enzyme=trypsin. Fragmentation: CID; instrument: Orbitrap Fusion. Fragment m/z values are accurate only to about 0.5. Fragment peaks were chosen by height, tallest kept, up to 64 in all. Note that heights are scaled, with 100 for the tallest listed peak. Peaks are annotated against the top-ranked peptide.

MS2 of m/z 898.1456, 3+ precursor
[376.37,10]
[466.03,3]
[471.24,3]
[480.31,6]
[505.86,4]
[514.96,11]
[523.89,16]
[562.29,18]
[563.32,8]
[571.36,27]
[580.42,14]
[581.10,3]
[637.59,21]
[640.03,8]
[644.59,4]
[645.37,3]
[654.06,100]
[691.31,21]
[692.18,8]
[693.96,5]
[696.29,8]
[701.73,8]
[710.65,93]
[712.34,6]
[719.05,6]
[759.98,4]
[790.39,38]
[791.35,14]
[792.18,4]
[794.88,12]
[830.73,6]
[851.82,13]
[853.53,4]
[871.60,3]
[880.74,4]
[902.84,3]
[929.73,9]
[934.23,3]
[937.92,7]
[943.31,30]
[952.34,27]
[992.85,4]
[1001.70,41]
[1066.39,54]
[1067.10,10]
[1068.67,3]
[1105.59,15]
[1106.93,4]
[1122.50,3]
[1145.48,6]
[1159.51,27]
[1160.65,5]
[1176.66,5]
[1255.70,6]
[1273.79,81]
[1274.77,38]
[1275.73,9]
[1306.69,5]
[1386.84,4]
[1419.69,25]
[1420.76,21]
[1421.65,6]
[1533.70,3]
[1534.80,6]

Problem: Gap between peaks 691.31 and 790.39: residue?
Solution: The observed gap, 99.08, agrees with the residue mass of valine (V), 99.07.

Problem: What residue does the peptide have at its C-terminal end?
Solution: The residue is lysine (K).

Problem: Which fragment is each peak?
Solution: y1 376.37; y2 562.29; y3 691.31; y4 790.39; y7 1105.59; y8 1176.66; y9 1273.79; y9++ 637.59; y10 1386.84; y10++ 693.96; y11 1533.70; b6++ 480.31; b7++ 523.89; b8 1159.51; b8++ 580.42; b9 1306.69; b9++ 654.06; b10 1419.69; b10++ 710.65; b12++ 794.88; b13++ 851.82; b15++ 952.34; b16++ 1001.70; b17++ 1066.39; y9-H2O 1255.70; b8-H2O++ 571.36; y2 isotope 563.32; y3 isotope 692.18; y4 isotope 791.35; b8 isotope 1160.65; y9 isotope 1274.77; b10 isotope 1420.76

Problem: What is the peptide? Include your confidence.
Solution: [TMT6plex]-DGFWSHSIFLPADTVVEWK[TMT6plex]
Estimated confidence: 0.99